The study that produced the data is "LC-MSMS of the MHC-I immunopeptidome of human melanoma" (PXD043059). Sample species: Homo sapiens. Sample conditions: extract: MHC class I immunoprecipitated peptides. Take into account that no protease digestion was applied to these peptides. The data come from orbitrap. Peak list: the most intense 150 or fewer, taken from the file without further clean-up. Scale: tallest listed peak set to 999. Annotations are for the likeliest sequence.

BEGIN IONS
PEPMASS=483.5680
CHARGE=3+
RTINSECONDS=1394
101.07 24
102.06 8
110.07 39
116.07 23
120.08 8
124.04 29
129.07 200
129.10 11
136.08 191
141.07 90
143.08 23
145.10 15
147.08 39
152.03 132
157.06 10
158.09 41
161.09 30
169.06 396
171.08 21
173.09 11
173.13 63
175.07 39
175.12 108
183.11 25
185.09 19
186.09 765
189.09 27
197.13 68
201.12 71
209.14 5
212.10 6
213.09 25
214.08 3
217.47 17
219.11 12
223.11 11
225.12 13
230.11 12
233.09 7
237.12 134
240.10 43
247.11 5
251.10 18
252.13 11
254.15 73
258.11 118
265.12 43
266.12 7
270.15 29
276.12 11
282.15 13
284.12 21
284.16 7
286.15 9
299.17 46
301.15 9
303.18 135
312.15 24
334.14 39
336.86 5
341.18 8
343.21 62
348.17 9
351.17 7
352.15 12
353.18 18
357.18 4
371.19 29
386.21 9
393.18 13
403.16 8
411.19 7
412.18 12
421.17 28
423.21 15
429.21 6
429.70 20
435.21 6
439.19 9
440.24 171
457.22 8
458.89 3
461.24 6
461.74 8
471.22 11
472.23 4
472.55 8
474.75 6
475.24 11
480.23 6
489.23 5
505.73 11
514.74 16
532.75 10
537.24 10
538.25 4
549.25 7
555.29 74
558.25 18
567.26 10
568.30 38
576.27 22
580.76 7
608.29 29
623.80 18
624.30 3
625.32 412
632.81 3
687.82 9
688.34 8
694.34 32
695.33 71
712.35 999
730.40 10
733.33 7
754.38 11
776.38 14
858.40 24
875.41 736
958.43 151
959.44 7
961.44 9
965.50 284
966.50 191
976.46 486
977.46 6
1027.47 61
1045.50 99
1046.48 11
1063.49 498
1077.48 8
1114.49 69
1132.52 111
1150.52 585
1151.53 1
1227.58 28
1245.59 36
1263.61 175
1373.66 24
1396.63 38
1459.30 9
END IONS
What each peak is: 712.35 [y6], 186.09 [b2], 875.41 [y7], 1150.52 [y10], 1063.49 [y9], 976.46 [y8], 625.32 [y5], 169.06 [b2-NH3], 136.08 [Imm-Y], 1263.61 [y11], 440.24 [y3], 303.18 [y2], 237.12 [TY-CO internal], 258.11 [SST-H2O internal], 1132.52 [y10-H2O], 175.12 [y1], 201.12 [LS internal], 695.33 [y6-NH3], 173.13 [LS-CO internal], 299.17 [b3], 265.12 [TY internal], 158.09 [a2], 110.07 [Imm-H], 147.08 [SS-CO internal], 334.14 [STY-H2O internal], 175.07 [SS internal], 568.30 [y4], 694.34 [y6-H2O], 161.09 [ST-CO internal], 608.29 [y5-NH3], 189.09 [ST internal], 183.11 [LS-H2O internal], 101.07 [Imm-Q], 858.40 [y7-NH3], 1373.66 [y12-H2O], 171.08 [ST-H2O internal], 429.70 [y7-NH3^2+], 251.10 [YS internal], 623.80 [y11-NH3^2+], 423.21 [y3-NH3], 282.15 [b3-NH3], 352.15 [STY internal], 276.12 [SST internal], 223.11 [YS-CO internal], 157.06 [SS-H2O internal], 567.26 [y10-NH3^2+], 286.15 [y2-NH3], 386.21 [b4], 266.12 [TY internal 13C], 233.09 [YS-H2O internal], 429.21 [y7-H2O^2+], 977.46 [y8 13C], 247.11 [TY-H2O internal], 624.30 [y11-NH3^2+ 13C], 1151.53 [y10 13C]
Shortlist: {"GQLSSTYSGQHQR": "99%"}
Calculated monoisotopic mass: 1447.6804 Da; Mass error: +1.2 ppm; Cleavages seen: 11 of 12; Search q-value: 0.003; Source protein: Integrator complex subunit 5 (INTS5, Q6P9B9); Species: Homo sapiens; Neutral mass: 1447.682 Da; Order not fixed by the main ion series: G1-Q2